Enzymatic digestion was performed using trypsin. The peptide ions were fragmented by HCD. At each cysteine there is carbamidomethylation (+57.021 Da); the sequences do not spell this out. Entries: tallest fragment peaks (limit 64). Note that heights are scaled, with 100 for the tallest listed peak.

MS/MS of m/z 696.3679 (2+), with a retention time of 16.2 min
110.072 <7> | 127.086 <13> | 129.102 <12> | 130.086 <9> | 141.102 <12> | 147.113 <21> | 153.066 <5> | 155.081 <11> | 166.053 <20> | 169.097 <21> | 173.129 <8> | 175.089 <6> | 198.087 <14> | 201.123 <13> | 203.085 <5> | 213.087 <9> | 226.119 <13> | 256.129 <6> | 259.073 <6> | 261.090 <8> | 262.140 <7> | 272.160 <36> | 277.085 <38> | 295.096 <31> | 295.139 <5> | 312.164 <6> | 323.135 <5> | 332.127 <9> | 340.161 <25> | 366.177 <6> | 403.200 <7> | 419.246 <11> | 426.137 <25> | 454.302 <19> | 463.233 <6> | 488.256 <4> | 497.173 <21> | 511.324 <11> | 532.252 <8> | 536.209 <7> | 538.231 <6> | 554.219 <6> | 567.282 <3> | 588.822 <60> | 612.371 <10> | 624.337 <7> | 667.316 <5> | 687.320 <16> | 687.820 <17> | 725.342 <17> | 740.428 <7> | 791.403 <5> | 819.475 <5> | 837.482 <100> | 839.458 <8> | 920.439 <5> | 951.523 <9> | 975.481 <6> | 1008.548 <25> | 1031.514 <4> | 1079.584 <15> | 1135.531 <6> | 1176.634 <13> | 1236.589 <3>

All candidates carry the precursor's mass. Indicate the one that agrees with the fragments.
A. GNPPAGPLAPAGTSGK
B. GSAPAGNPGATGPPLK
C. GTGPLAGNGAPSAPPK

GSAPAGNPGATGPPLK, candidate B.

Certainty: 99%
Interpreted peaks:
837.482 → y9
588.822 → y13(2+)
1008.548 → y11
340.161 → internal PAGN
169.097 → internal AP
147.113 → y1
454.302 → y4
1079.584 → y12
198.087 → b3-H2O
1176.634 → y13
226.119 → internal PAG
127.086 → internal PG-CO
141.102 → internal AP-CO
129.102 → y1-H2O
155.081 → internal PG
511.324 → y5
419.246 → y9(2+)
612.371 → y6
951.523 → y10
130.086 → y1-NH3
624.337 → y14(2+)
740.428 → y8
366.177 → b5-H2O
256.129 → internal SAP
295.139 → b4-H2O
819.475 → y9-H2O